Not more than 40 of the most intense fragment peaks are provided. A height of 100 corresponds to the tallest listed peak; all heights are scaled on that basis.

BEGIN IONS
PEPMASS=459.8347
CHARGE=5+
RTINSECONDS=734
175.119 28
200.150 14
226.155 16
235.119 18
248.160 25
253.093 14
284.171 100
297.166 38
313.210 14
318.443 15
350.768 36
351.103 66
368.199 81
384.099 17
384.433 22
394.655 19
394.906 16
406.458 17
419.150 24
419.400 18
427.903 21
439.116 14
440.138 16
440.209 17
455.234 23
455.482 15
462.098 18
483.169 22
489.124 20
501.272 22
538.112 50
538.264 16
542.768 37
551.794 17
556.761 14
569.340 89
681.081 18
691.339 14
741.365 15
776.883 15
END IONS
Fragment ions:
248.160  y2 +TK
501.272  y8++
551.794  y9++ +T
368.199  y9+++
741.365  y12++ +TYD
776.883  y13++ +A
226.155  b2 +KP
Match: KPHDHKATYDTKRPNEETK
ID confidence: 0.90
Elemental formula: C98H155N31O33
Precursor error: -1.4 ppm
Share of listed intensity explained: 18%
Backbone bonds with an ion: 6 of 18
Observed mass: 2294.137 Da
Residues whose order the peaks leave open: K1-P2, H3-K6, T8-D10, K12-E17, T18-K19

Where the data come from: Sample source (organism): Homo sapiens. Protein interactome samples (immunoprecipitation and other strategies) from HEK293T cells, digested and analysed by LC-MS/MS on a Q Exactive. Sample conditions: strain: HEK293T; material: cells. The sample was digested using trypsin. Fragmentation mode: HCD.